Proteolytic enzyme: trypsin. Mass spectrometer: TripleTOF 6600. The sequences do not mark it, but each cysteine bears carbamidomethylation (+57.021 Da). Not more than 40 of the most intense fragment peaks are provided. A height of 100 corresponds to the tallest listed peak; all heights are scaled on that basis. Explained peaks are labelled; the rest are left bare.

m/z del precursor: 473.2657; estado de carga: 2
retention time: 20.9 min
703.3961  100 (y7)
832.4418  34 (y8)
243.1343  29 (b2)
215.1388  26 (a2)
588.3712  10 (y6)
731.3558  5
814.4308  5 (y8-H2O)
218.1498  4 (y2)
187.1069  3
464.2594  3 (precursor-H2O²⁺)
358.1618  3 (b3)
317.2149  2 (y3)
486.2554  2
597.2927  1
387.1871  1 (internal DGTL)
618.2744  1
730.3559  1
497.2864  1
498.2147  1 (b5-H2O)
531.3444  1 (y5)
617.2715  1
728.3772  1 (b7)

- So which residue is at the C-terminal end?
  Lysine, written K.

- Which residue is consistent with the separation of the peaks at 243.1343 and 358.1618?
  The match is aspartate (D): gap 115.0275, residue mass 115.0269.

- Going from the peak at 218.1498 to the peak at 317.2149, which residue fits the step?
  It works out to 99.0651, which fits valine (V) (residue mass 99.0684).

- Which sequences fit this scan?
  LEDGTLVAK
How sure: very strong

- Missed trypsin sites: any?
  Missed cleavages: none.

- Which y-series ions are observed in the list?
  y2, y3, y5, y6, y7 and y8.

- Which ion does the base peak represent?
  The peak at m/z 703.3961 is the ion y7, which here means the last 7 residues (DGTLVAK), charge 1+.

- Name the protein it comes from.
  peptidylprolyl isomerase (CEY00_Acc14731, A0A2R6QSM3), residues 183 to 191; the same sequence is also encoded elsewhere (other genes: 2).